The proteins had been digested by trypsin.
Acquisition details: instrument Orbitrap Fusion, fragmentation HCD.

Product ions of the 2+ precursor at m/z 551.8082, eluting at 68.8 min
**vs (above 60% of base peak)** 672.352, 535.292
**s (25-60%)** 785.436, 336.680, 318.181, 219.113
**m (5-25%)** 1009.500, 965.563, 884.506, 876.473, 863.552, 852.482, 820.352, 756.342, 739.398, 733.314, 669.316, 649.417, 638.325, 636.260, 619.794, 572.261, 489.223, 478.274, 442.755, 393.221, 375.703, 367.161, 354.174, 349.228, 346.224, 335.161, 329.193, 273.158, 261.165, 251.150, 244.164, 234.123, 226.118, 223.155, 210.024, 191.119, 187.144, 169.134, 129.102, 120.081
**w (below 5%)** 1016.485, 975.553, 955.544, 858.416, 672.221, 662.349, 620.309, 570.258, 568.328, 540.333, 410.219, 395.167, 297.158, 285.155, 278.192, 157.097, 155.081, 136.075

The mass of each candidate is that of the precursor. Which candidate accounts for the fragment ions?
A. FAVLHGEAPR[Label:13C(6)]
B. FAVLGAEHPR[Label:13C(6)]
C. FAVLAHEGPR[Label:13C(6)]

Option A: FAVLHGEAPR[Label:13C(6)]. Totals of matched b and y ions: 14 for A, 11 for B and 11 for C.

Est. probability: 0.99
What each peak is:
F immonium	120.08
a2	191.12
b2	219.11
internal LH-CO	223.16
internal LH	251.15
y2-NH3	261.17
y2	278.19
b3	318.18
y6 2+	336.68
y3	349.23
y7 2+	393.22
internal HGEA	395.17
y8 2+	442.76
y4	478.27
y5	535.29
a5	540.33
b5	568.33
y6	672.35
y7	785.44
y8	884.51
y9	955.54